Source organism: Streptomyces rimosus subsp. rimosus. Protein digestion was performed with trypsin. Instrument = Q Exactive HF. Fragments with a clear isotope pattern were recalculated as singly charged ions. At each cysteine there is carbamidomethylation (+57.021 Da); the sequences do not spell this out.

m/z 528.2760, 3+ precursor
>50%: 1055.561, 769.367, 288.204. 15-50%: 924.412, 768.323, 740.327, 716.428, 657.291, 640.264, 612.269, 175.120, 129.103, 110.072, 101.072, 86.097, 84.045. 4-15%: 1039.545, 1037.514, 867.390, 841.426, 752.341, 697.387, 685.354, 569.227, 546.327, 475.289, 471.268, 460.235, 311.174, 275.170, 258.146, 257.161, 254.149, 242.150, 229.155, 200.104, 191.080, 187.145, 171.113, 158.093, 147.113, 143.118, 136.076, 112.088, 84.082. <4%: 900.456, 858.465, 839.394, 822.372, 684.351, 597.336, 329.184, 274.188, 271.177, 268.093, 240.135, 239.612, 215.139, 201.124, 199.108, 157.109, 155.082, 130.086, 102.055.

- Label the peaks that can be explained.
  84.045 → Imm-Q-NH3
84.082 → Imm-K-NH3
86.097 → Imm-L/I
101.072 → Imm-Q
110.072 → Imm-H
112.088 → Imm-R-NH3
129.103 → y1-H2O
130.086 → y1-NH3
147.113 → y1
242.150 → int. GIA
257.161 → y2-H2O
258.146 → y2-NH3
275.170 → y2
311.174 → int. SIQ-H2O
329.184 → int. SIQ
475.289 → y4
546.327 → y5
569.227 → b4
612.269 → a5
640.264 → b5
716.428 → y7
740.327 → a6
768.323 → b6
839.394 → a7
867.390 → b7
924.412 → b8

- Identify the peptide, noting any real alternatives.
  HRDCAQVGIASIQK (confidence 99%)

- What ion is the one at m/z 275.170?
  Ion y2 is the peak at m/z 275.170: the last 2 residues (QK), charge 1+.

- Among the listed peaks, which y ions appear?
  y1, y2, y4, y5 and y7.

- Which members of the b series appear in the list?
  b4, b5, b6, b7 and b8.

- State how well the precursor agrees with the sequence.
  m/z calculated: 528.2755. Resulting error: +1.0 ppm.